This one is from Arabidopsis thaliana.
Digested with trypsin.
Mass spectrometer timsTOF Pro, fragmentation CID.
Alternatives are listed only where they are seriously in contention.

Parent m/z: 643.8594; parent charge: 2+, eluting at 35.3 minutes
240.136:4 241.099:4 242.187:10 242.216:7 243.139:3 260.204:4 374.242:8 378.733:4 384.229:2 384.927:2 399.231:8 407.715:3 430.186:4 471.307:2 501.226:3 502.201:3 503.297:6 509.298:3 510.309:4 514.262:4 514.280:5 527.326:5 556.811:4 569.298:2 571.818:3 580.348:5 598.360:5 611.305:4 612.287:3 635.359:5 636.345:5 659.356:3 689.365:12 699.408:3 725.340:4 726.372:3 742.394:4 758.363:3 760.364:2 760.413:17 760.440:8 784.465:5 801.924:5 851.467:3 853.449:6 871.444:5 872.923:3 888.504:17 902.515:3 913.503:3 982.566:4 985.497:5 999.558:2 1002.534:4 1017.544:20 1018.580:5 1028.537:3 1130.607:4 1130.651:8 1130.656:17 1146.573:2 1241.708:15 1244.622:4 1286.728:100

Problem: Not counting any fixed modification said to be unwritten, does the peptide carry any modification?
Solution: Yes, this peptide has carbamidomethylation on the N-terminus.

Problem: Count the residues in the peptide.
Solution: It contains 10 residues.

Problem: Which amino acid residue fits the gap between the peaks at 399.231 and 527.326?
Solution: Taking the difference yields 128.095, in agreement with lysine (K), residue mass 128.095.

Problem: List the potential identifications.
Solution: {"[Carbamidomethyl]-VLEKAWENLK": "90%"}

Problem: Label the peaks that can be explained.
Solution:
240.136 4 ?
241.099 4 ?
242.187 10 a2
242.216 7 ?
243.139 3 ?
260.204 4 ?
374.242 8 y3
378.733 4 ?
384.229 2 ?
384.927 2 ?
399.231 8 b3
407.715 3 ?
430.186 4 ?
471.307 2 ?
501.226 3 ?
502.201 3 ?
503.297 6 ?
509.298 3 ?
510.309 4 ?
514.262 4 b8^2
514.280 5 ?
527.326 5 b4
556.811 4 y9-H2O^2
569.298 2 ?
571.818 3 ?
580.348 5 b5-H2O
598.360 5 b5
611.305 4 ?
612.287 3 ?
635.359 5 precursor-NH3^2
636.345 5 ?
659.356 3 ?
689.365 12 y5
699.408 3 ?
725.340 4 ?
726.372 3 ?
742.394 4 y6-H2O
758.363 3 ?
760.364 2 ?
760.413 17 y6
760.440 8 ?
784.465 5 ?
801.924 5 ?
851.467 3 ?
853.449 6 ?
871.444 5 ?
872.923 3 ?
888.504 17 y7
902.515 3 ?
913.503 3 ?
982.566 4 ?
985.497 5 ?
999.558 2 ?
1002.534 4 ?
1017.544 20 y8
1018.580 5 ?
1028.537 3 ?
1130.607 4 y9
1130.651 8 ?
1130.656 17 ?
1146.573 2 ?
1241.708 15 ?
1244.622 4 ?
1286.728 100 ?

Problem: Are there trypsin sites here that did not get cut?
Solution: 1, C-terminal to K4.

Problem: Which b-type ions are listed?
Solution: b3, b4, b5 and b8.

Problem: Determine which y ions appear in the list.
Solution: y3, y5, y6, y7, y8 and y9.